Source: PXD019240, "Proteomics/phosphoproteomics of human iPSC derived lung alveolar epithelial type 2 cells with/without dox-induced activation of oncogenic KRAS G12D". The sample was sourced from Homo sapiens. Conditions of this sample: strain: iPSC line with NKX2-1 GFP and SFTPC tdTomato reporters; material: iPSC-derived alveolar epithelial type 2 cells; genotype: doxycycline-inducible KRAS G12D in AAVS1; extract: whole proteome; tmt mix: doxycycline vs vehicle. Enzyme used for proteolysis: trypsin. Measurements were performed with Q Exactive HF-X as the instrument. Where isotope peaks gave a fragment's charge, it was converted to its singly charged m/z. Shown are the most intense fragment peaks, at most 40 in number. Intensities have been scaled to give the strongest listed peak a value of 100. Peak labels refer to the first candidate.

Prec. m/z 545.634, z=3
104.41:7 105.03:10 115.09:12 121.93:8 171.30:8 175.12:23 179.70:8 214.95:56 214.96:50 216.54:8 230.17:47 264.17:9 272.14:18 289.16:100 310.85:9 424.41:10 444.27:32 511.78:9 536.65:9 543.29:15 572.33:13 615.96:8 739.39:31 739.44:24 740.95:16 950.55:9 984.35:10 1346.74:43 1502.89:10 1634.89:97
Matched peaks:
| m/z | ion |
|---|---|
| 175.12 | y1 |
| 289.16 | y2 |
| 444.27 | b2 |
| 572.33 | b3 |
| 1346.74 | b9 |
| 272.14 | y2-17 |
| 1634.89 | p |
| 230.17 | cleaved tag |
Peptide: [+229.1629]-VDQAGK[+229.1629]SSDNR 0.90
Mods: a TMT 6/10/11-plex tag on the N-terminus and a TMT 6/10/11-plex tag on K6
Chemical formula: C61[13C]8H117N19[15N]2O24
Explained intensity: 52%
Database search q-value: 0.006
Observed mass: 1633.880 Da
Residues whose order the peaks leave open: V1-D2, A4-D9